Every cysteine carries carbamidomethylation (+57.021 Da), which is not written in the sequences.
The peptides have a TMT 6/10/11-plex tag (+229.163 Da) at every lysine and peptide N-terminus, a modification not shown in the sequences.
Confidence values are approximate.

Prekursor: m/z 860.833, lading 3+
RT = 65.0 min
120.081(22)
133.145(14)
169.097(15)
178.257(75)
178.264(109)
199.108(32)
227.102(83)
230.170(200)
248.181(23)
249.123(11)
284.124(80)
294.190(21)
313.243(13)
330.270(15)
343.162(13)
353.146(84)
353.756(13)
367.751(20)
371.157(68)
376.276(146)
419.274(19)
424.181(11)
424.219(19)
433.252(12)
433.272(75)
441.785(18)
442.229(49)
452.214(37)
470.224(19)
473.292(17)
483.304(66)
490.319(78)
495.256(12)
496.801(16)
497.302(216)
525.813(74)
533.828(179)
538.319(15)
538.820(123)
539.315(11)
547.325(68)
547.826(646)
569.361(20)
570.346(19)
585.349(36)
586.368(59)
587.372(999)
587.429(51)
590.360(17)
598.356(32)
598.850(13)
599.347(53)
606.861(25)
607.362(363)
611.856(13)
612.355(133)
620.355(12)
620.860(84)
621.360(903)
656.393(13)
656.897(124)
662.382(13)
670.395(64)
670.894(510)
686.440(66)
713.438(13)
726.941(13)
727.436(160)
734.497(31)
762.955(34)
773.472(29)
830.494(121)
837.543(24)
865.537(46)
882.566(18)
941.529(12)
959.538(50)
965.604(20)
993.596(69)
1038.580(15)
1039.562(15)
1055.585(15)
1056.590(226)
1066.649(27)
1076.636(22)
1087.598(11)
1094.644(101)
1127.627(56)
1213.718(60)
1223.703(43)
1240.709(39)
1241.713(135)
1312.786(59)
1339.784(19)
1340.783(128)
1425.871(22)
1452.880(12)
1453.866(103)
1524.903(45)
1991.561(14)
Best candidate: KFMQTFVLAPEGSVPNK (0.99)
Mods: only the fixed ones
Elemental formula: C111[13C]12H197N24[15N]3O30S
Calculated mass: 2579.4754 Da
Cleavages seen: 16 of 16
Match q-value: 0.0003
Precursor neutral mass: 2579.477 Da
Marked peaks: 120.081 [immonium F], 169.097 [internal AP], 199.108 [internal PE-CO], 227.102 [internal PE], 230.170 [cleaved tag], 249.123 [internal TF], 284.124 [internal PEG], 294.190 [y3(2+)], 367.751 [b2(2+)], 371.157 [internal PEGS], 376.276 [y1], 433.272 [b3(2+)], 470.224 [internal PEGSV], 473.292 [y2-NH3], 490.319 [y2], 497.302 [b4(2+)], 538.820 [b5-H2O(2+)], 539.315 [b5-NH3(2+)], 547.826 [b5(2+)], 569.361 [y3-H2O], 570.346 [y3-NH3], 587.372 [y3], 587.429 [b1], 611.856 [y10-H2O(2+)], 612.355 [b6-H2O(2+)], 620.860 [y10(2+)], 621.360 [b6(2+)], 662.382 [b7-NH3(2+)], 670.395 [y11(2+)], 670.894 [b7(2+)], 686.440 [y4], 727.436 [b8(2+)], 734.497 [b2], 762.955 [b9(2+)], 773.472 [y5], 830.494 [y6], 837.543 [a3], 865.537 [b3], 941.529 [y7-H2O], 959.538 [y7], 965.604 [a4], 993.596 [b4], 1038.580 [y8-H2O], 1039.562 [y8-NH3], 1056.590 [y8], 1066.649 [a5], 1076.636 [b5-H2O], 1094.644 [b5], 1127.627 [y9], 1213.718 [a6], 1223.703 [b6-H2O], 1240.709 [y10], 1241.713 [b6], 1312.786 [a7], 1339.784 [y11], 1340.783 [b7], 1425.871 [a8], 1453.866 [b8], 1524.903 [b9]

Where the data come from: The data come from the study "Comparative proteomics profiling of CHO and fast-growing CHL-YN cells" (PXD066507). This one is from Cricetulus griseus. Conditions of this sample: tmt channels: CHO-K1-IgG cells, CHL-YN-IgG cells, lung tissue (triplicates); fraction: 23. Protein cleavage by trypsin. These are HCD spectra acquired on Orbitrap Fusion Lumos.